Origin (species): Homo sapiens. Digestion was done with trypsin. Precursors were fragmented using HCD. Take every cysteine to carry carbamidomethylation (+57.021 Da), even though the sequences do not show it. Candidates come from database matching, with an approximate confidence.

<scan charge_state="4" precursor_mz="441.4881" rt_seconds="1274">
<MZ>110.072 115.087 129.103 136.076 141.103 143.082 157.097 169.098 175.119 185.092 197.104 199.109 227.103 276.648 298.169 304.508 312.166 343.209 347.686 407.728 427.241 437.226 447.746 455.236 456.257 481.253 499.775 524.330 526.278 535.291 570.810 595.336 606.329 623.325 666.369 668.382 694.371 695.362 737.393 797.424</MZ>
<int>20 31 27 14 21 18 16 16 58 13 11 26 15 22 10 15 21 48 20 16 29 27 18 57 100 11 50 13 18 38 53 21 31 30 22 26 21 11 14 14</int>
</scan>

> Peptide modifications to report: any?
None.

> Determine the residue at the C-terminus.
Arginine, written R.

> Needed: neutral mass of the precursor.
The value is 1761.923 Da, the product of (m/z − 1.00728) and 4.

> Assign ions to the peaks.
175.119 is y1, 343.209 is y6++, 407.728 is y7++, 456.257 is y8++, 304.508 is y8+++, 499.775 is y9++, 535.291 is y10++, 570.810 is y11++, 606.329 is y12++, 455.236 is b5, 276.648 is b6++, 623.325 is b7, 312.166 is b7++, 347.686 is b8++, 524.330 is y4-NH3, 668.382 is y6-NH3, 797.424 is y7-NH3, 447.746 is y8-NH3++, 197.104 is b2-NH3, 427.241 is a5, 595.336 is a7, 115.087 is internal-AA-CO, 141.103 is internal-PA-CO, 143.082 is internal-AA, 157.097 is internal-PS-CO, 169.098 is internal-PA, 185.092 is internal-PS, 199.109 is internal-PE-CO, 227.103 is internal-PE

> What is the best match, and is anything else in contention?
GRGPSPAAASPEGSPLRR
Confidence: very strong, 99%

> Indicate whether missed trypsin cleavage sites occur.
2 missed, following R2 and R17.

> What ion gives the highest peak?
m/z 456.257, ion y8++, the last 8 residues (PEGSPLRR), charge 2+.

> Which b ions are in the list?
b5, b6, b7 and b8.